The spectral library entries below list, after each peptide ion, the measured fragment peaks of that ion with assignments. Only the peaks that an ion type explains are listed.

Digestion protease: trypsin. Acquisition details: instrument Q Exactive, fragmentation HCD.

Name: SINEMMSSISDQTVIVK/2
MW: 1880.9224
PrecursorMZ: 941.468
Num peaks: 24
104.053 13 Imm-M
129.102 14 y1-H2O
130.087 14 y1-NH3
147.113 26 y1
173.129 42 a2
201.123 33 b2
216.097 17 internal NE-CO
244.093 58 internal NE
246.182 29 y2
315.167 33 b3
359.267 32 y3
375.134 46 internal NEM
426.198 15 b4-H2O
444.211 56 b4
458.334 12 y4
575.247 14 b5
687.440 15 y6
802.465 16 y7
889.500 69 y8
1002.588 41 y9
1089.608 54 y10
1176.648 100 y11
1307.687 76 y12
1438.735 40 y13
Conf.: confident